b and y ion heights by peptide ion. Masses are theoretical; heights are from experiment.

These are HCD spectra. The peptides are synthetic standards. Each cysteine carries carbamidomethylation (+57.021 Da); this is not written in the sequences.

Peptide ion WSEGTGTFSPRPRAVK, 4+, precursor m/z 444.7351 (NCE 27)
147.11 / 407 <y1>
159.11 / 18 <y3²⁺>
246.18 / 204 <y2>
274.12 / 60 <b2>
304.19 / 33 <y8³⁺>
353.21 / 78 <y9³⁺>
386.90 / 71 <y10³⁺>
405.90 / 96 <y11³⁺>
412.27 / 83 <y7²⁺>
439.59 / 48 <y12³⁺>
455.78 / 244 <y8²⁺>
458.59 / 23 <y13³⁺>
501.61 / 19 <y14³⁺>
529.32 / 687 <y9²⁺>
530.62 / 32 <y15³⁺>
579.84 / 362 <y10²⁺>
608.35 / 928 <y11²⁺>
658.88 / 183 <y12²⁺>
687.39 / 1000 <y13²⁺>
751.91 / 28 <y14²⁺>

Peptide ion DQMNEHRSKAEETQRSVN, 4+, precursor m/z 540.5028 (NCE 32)
133.06 / 714 <y1>
232.13 / 11 <y2>
244.09 / 316 <b2>
352.69 / 17 <y6²⁺>
375.13 / 27 <b3>
456.19 / 5 <b7²⁺>
475.26 / 85 <y4>
514.60 / 70 <y13³⁺>
557.61 / 40 <y14³⁺>
563.76 / 24 <b9²⁺>
595.63 / 347 <y15³⁺>
599.28 / 84 <b10²⁺>
603.32 / 128 <y5>
614.28 / 40 <b15³⁺>
639.31 / 1000 <y16³⁺>
643.29 / 172 <b16³⁺>
663.80 / 15 <b11²⁺>
676.32 / 291 <b17³⁺>
681.99 / 16 <y17³⁺>
702.86 / 20 <y12²⁺>
704.37 / 103 <y6>
728.32 / 21 <b12²⁺>
771.39 / 40 <y13²⁺>
833.41 / 46 <y7>
835.91 / 27 <y14²⁺>
892.94 / 53 <y15²⁺>
962.45 / 21 <y8>
964.44 / 11 <b16²⁺>
1033.49 / 21 <y9>

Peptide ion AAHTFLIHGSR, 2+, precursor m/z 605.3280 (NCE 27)
143.08 / 17 <b2>
175.12 / 81 <y1>
262.15 / 27 <y2>
280.14 / 500 <b3>
319.17 / 183 <y3>
381.19 / 241 <b4>
456.23 / 326 <y4>
465.76 / 58 <y8²⁺>
528.26 / 150 <b5>
534.29 / 1000 <y9²⁺>
569.32 / 283 <y5>
569.81 / 151 <y10²⁺>
641.34 / 201 <b6>
682.40 / 348 <y6>
754.42 / 121 <b7>
829.47 / 637 <y7>
891.48 / 59 <b8>
930.52 / 841 <y8>
1035.54 / 10 <b10>
1067.57 / 37 <y9>

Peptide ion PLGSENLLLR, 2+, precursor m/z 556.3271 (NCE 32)
175.12 / 245 <y1>
211.14 / 241 <b2>
268.17 / 117 <b3>
288.20 / 196 <y2>
355.20 / 36 <b4>
401.29 / 46 <y3>
514.37 / 26 <y4>
628.41 / 82 <y5>
711.37 / 42 <b7>
757.46 / 63 <y6>
844.49 / 110 <y7>
901.51 / 1000 <y8>
1014.59 / 366 <y9>

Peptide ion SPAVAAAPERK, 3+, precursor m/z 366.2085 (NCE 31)
147.11 / 25 <y1>
152.11 / 27 <y2²⁺>
185.09 / 150 <b2>
256.13 / 142 <b3>
265.16 / 646 <y4²⁺>
300.68 / 83 <y5²⁺>
303.21 / 78 <y2>
336.20 / 57 <y6²⁺>
355.20 / 61 <b4>
371.71 / 144 <y7²⁺>
421.25 / 68 <y8²⁺>
426.23 / 143 <b5>
432.26 / 137 <y3>
456.77 / 72 <y9²⁺>
497.27 / 108 <b6>
505.29 / 17 <y10²⁺>
529.31 / 1000 <y4>
568.31 / 11 <b7>
600.35 / 200 <y5>
671.38 / 194 <y6>
742.42 / 310 <y7>
841.49 / 37 <y8>
912.53 / 30 <y9>

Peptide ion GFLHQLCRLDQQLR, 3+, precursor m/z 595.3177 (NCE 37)
175.12 / 210 <y1>
205.10 / 143 <b2>
288.20 / 28 <y2>
318.18 / 8 <b3>
416.26 / 28 <y3>
455.24 / 39 <b4>
464.77 / 35 <y7²⁺>
506.76 / 11 <b8²⁺>
544.32 / 395 <y4>
544.79 / 90 <y8²⁺>
583.30 / 43 <b5>
601.33 / 348 <y9²⁺>
620.82 / 33 <b10²⁺>
659.35 / 123 <y5>
665.36 / 1000 <y10²⁺>
696.38 / 16 <b6>
733.89 / 831 <y11²⁺>
748.88 / 14 <b12²⁺>
772.43 / 96 <y6>
790.43 / 339 <y12²⁺>

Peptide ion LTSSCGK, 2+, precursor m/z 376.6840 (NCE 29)
147.11 / 51 <y1>
204.13 / 206 <y2>
215.14 / 159 <b2>
269.62 / 5 <y5²⁺>
320.14 / 5 <y6²⁺>
364.16 / 365 <y3>
451.20 / 269 <y4>
538.23 / 1000 <y5>
639.28 / 752 <y6>

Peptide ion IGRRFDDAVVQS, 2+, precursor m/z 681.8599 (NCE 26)
234.11 / 227 <y2>
333.18 / 130 <y3>
373.21 / 321 <b6²⁺>
430.72 / 812 <b7²⁺>
466.24 / 115 <b8²⁺>
483.32 / 51 <b4>
503.28 / 170 <y5>
515.78 / 294 <b9²⁺>
565.31 / 454 <b10²⁺>
618.31 / 61 <y6>
629.34 / 1000 <b11²⁺>
745.41 / 342 <b6>
860.44 / 417 <b7>
1030.54 / 42 <b9>
1036.51 / 23 <y9>
1129.61 / 51 <b10>

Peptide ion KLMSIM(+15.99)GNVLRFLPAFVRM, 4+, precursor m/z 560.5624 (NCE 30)
150.06 / 270 <y1>
242.19 / 54 <b2>
276.65 / 52 <y4²⁺>
306.16 / 30 <y2>
360.69 / 640 <b6²⁺>
360.70 / 640 <y6²⁺>
373.23 / 54 <b3>
405.23 / 137 <y3>
420.57 / 75 <b11³⁺>
460.26 / 124 <b4>
469.59 / 33 <b12³⁺>
495.76 / 38 <b9²⁺>
552.30 / 407 <y4>
552.30 / 407 <b10²⁺>
573.34 / 260 <b5>
623.33 / 272 <y5>
625.37 / 269 <y10²⁺>
630.35 / 307 <b11²⁺>
674.90 / 129 <y11²⁺>
703.89 / 630 <b12²⁺>
704.38 / 297 <y18³⁺>
720.38 / 756 <b6>
720.39 / 756 <y6>
731.92 / 96 <y12²⁺>
760.43 / 1000 <b13²⁺>
760.43 / 1000 <y13²⁺>
833.95 / 114 <y14²⁺>
844.47 / 109 <b15²⁺>
891.44 / 46 <b8>

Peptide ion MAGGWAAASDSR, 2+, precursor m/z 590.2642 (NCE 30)
175.12 / 38 <y1>
203.08 / 239 <b2>
260.11 / 75 <b3>
262.15 / 337 <y2>
317.13 / 94 <b4>
464.21 / 144 <y4>
503.21 / 91 <b5>
535.25 / 367 <y5>
574.24 / 63 <b6>
606.28 / 763 <y6>
677.32 / 1000 <y7>
863.40 / 250 <y8>
920.42 / 172 <y9>
977.44 / 688 <y10>
1048.48 / 211 <y11>